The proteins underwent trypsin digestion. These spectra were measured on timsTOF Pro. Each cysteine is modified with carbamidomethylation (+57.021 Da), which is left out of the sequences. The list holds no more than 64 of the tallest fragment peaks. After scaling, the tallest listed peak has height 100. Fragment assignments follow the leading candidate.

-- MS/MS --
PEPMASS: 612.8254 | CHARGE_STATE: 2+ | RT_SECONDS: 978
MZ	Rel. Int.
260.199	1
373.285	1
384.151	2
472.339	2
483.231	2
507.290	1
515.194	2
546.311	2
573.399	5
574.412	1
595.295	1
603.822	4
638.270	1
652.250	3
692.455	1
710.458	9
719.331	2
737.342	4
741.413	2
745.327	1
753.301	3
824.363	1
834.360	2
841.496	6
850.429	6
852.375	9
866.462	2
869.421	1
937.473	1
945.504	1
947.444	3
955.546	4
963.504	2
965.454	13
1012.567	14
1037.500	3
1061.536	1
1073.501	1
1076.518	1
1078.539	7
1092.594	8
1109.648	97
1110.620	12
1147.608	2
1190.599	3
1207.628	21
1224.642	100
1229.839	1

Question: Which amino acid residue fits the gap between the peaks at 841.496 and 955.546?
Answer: The distance between the peaks is 114.050, which fits the residue mass of asparagine (N), 114.043.

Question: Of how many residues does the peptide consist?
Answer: A total of 11 residues.

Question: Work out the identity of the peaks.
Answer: 260.199 y2 | 373.285 y3 | 573.399 y5 | 710.458 y6 | 841.496 y7 | 955.546 y8 | 1012.567 y9 | 384.151 b4 | 515.194 b5 | 652.250 b6 | 753.301 b7 | 852.375 b8 | 965.454 b9 | 483.231 b9^2 | 1078.539 b10 | 692.455 y6-18 | 1092.594 y10-17 | 546.311 y10-18^2 | 834.360 b8-18 | 947.444 b9-18 | 603.822 precursor-18^2 | 1224.642 precursor | 638.270 internal-PGNMHT

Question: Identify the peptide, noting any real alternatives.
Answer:
1. DPGNMHTVILK, 99%

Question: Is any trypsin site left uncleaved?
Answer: The peptide contains none.

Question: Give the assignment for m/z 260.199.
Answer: m/z 260.199 is labelled y2, which refers to the last 2 residues (LK), charge 1+.